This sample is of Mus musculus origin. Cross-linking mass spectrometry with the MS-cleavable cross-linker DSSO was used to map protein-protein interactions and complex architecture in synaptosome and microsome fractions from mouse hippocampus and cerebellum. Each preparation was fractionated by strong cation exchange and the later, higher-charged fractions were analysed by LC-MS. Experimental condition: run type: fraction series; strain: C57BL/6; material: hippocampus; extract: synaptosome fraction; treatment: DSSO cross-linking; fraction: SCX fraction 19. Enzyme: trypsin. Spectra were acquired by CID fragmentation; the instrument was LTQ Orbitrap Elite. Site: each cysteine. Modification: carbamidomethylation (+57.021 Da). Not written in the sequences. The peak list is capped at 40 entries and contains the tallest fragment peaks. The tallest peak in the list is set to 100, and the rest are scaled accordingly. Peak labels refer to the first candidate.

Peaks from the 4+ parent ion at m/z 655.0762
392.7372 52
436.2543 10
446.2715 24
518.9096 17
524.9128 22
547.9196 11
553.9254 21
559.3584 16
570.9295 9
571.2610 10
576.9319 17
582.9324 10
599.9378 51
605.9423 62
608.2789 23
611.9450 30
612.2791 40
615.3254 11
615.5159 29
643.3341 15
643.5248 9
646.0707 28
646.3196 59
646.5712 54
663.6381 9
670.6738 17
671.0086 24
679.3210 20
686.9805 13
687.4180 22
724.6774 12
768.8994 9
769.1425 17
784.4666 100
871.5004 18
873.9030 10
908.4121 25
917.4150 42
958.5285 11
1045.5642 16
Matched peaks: 392.7372 is y8^2+, 436.2543 is y9^2+, 446.2715 is y4, 524.9128 is b15^3+, 553.9254 is b16^3+, 559.3584 is y5, 582.9324 is b17^3+, 608.2789 is b5, 611.9450 is b18^3+, 612.2791 is b18^3+ isotope, 670.6738 is y21^3+, 671.0086 is y21^3+ isotope, 679.3210 is b6, 686.9805 is b21^3+, 687.4180 is y7, 724.6774 is b22^3+, 784.4666 is y8, 871.5004 is y9, 873.9030 is b17^2+, 908.4121 is b18-H2O^2+, 917.4150 is b18^2+, 958.5285 is y10, 1045.5642 is y11
Likeliest peptide: [-17.0265]-QPQRDASPGRGSHSQSSSPGALTLGR (fairly confident, 90%)
Monoisotopic mass: 2616.2753 Da; Matched intensity: 58%; Bond coverage: 9 of 25; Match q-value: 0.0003; From protein: Synapsin-1 (Syn1, O88935); Position in protein: 421-446; Taxon: Mus musculus